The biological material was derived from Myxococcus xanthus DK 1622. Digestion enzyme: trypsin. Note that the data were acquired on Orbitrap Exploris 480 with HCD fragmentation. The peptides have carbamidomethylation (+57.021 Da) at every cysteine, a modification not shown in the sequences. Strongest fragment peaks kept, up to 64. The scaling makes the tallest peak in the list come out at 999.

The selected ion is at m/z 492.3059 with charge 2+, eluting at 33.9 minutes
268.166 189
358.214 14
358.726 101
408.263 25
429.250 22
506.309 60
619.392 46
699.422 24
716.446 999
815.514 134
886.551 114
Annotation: 268.166 [b3] | 358.214 [int(PLF)] | 358.726 [y6 2+] | 408.263 [y7 2+] | 429.250 [int(PLFA)] | 506.309 [y4] | 619.392 [y5] | 699.422 [y6-NH3] | 716.446 [y6] | 815.514 [y7] | 886.551 [y8]
Candidates:
* PAVPLFAIR - confident
PTMs: none; Molecular formula: C48H78N12O10; Calculated monoisotopic mass: 982.5964 Da; Bonds covered: 5 of 8; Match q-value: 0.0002; Source protein: Peptidase, M16 (Pitrilysin) family (MXAN_1141, Q1DD72); Protein's organism: Myxococcus xanthus; Specificity: one end was not made by the enzyme; Stretches of unproven order: F6-R9